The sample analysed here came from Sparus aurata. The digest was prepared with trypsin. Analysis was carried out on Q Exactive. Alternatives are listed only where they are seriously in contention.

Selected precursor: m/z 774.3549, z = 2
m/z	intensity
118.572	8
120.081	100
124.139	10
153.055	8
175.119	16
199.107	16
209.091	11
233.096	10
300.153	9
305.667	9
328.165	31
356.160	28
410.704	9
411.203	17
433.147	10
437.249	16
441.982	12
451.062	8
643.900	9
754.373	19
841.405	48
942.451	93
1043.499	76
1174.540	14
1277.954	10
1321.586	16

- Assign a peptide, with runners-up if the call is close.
  1) EPFMTTSTSEVYR: 99%

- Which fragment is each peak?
  imm(F) 120.08; y1 175.12; a2 199.11; b2-H2O 209.09; int(MT) 233.10; b3-H2O 356.16; y3 437.25; y6 754.37; y7 841.41; y8 942.45; y9 1043.50; y10 1174.54

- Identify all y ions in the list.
  y1, y3, y6, y7, y8, y9 and y10.

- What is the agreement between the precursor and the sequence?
  Against the calculated m/z of 774.3560, the error is -1.4 ppm.

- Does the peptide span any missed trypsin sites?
  No site was missed.